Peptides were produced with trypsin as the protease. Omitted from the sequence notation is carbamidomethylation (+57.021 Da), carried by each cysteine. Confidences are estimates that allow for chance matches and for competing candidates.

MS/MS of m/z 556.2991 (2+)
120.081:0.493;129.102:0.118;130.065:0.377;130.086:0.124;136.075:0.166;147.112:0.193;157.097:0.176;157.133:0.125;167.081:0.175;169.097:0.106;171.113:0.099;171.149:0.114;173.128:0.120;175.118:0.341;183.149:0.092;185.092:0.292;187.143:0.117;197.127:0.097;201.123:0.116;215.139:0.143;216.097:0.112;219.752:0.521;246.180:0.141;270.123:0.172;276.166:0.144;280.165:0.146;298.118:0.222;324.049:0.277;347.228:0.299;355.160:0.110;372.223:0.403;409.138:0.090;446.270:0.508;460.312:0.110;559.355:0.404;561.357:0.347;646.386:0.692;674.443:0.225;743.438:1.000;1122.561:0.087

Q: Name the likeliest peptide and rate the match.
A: (-17.03)-QWAPSLGLTR, high, 99%

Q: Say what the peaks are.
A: 175.12 -> y1, 276.17 -> y2, 446.27 -> y4, 559.36 -> y5, 646.39 -> y6, 743.44 -> y7, 372.22 -> y7++, 298.12 -> b2, 270.12 -> a2, 157.10 -> PS-CO internal, 167.08 -> PS-H2O internal, 169.10 -> AP internal, 171.11 -> LG internal, 173.13 -> SL-CO internal, 185.09 -> PS internal, 187.14 -> LT-CO internal, 197.13 -> LT-H2O internal, 201.12 -> SL internal, 215.14 -> LT internal

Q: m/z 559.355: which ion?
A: Ion: y5. m/z: 559.355. Corresponds to the last 5 residues (LGLTR), charge 1+.